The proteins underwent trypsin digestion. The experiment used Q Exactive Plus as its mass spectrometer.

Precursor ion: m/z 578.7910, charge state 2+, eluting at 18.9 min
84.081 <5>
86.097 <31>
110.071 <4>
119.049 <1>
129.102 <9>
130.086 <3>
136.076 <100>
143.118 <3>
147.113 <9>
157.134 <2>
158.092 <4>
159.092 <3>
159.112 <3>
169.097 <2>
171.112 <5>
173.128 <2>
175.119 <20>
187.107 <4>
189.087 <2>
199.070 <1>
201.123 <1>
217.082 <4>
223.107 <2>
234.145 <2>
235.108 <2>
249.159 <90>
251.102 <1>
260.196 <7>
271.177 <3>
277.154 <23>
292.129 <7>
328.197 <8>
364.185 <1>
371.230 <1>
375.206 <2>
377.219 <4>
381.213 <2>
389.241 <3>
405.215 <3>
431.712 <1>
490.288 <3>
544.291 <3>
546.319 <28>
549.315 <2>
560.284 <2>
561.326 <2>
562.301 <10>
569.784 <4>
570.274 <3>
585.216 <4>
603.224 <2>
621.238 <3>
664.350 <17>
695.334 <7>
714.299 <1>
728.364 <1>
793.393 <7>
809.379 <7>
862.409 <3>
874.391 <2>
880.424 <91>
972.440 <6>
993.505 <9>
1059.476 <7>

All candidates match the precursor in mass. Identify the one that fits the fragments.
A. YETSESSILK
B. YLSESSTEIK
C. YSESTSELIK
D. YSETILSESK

Answer: B
Matched b and y fragment ions: 3 for A, 10 for B, 4 for C and 4 for D.

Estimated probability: 99%
Marked peaks: 147.113 (y1), 260.196 (y2), 389.241 (y3), 490.288 (y4), 664.350 (y6), 793.393 (y7), 880.424 (y8), 993.505 (y9), 277.154 (b2), 364.185 (b3), 129.102 (y1-H2O), 130.086 (y1-NH3), 371.230 (y3-H2O), 862.409 (y8-H2O), 431.712 (y8-H2O^2), 249.159 (a2), 569.784 (parent-H2O^2), 570.274 (parent-NH3^2), 173.128 (int(LS-CO)), 189.087 (int(ST)), 199.070 (int(SE-H2O)), 201.123 (int(LS)), 217.082 (int(SE)), 84.081 (imm K-NH3), 86.097 (imm L/I), 136.076 (imm Y)